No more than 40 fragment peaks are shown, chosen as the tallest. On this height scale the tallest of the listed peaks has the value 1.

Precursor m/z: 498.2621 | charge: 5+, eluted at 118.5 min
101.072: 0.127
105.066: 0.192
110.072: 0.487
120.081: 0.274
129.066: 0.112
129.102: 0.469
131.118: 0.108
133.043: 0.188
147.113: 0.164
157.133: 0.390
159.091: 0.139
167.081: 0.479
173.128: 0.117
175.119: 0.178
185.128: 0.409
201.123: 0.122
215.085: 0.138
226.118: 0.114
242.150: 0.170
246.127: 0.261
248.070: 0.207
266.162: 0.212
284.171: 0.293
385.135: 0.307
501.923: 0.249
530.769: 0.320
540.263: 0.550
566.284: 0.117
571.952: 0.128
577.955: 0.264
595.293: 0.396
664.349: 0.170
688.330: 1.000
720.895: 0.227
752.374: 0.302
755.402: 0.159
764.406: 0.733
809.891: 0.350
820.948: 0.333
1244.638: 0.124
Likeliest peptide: LALQSSSC(cam)LSLFRDEVFHIHK (highly likely, 90%)
Monoisotopic mass: 2486.2740 Da; Mass error: +0.0 ppm; Explained intensity: 42%; Bonds covered: 7 of 20; Protein match: Nck-associated protein 1 (Nckap1, P28660); Position in protein: 285-305
Labelled peaks: 101.07 immonium Q | 110.07 immonium H | 120.08 immonium F | 129.10 y1-H2O | 133.04 immonium C(cam) | 147.11 y1 | 157.13 a2 | 185.13 b2 | 266.16 y2-H2O | 284.17 y2 | 664.35 y10^2+ | 720.90 y11^2+ | 755.40 y12-H2O^2+ | 764.41 y12^2+ | 820.95 y13^2+

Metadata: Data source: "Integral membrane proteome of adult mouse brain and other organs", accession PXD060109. The sample was obtained from Mus musculus. Experimental condition: genotype: wild type; material: forebrain; extract: integral membrane fraction (carbonate-extracted); time: adult. Digestion: trypsin.